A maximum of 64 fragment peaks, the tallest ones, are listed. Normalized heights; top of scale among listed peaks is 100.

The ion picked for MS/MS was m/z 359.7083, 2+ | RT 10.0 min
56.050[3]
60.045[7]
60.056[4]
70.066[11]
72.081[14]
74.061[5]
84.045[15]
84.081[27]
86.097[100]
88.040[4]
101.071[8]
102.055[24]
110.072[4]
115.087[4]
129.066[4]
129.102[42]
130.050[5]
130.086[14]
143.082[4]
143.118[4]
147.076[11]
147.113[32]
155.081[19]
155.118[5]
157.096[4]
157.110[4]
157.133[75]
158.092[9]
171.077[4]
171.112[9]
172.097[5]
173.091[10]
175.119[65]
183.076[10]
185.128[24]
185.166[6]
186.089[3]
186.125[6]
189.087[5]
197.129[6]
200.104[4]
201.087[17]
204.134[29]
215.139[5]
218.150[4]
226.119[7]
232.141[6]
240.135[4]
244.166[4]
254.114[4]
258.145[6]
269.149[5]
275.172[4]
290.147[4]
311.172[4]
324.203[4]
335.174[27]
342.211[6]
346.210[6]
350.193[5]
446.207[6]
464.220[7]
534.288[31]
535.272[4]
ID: ALSTAQK
Confidence in the match: 90%
PTMs: none; Error: -0.1 ppm; Share of listed intensity explained: 49%; Cleavages seen: 4 of 6; From protein: Golgin A4 (GOLGA4, A0A3Q1N365); Organism: Bos taurus; Observed mass: 717.402 Da; Residues the ladder does not order: A1-L2, S3-T4
Explained peaks:
60.045 imm(S)
74.061 imm(T)
84.045 imm(Q-NH3)
84.081 imm(K-NH3)
86.097 imm(L/I)
101.071 imm(Q)
129.102 y1-H2O+
130.086 y1-NH3+
147.113 y1+
157.133 a2+
185.128 b2+
244.166 a3+
258.145 y2-NH3+
275.172 y2+
346.210 y3+
534.288 y5+

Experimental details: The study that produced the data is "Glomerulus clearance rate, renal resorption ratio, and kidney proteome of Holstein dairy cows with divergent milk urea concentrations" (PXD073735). Sample from Bos taurus. Sample details: strain: German Holstein; material: kidney cortex and medulla; medium: total mixed ration, 15% crude protein. Peptides were produced with trypsin as the protease. Instrument of acquisition: Q Exactive HF.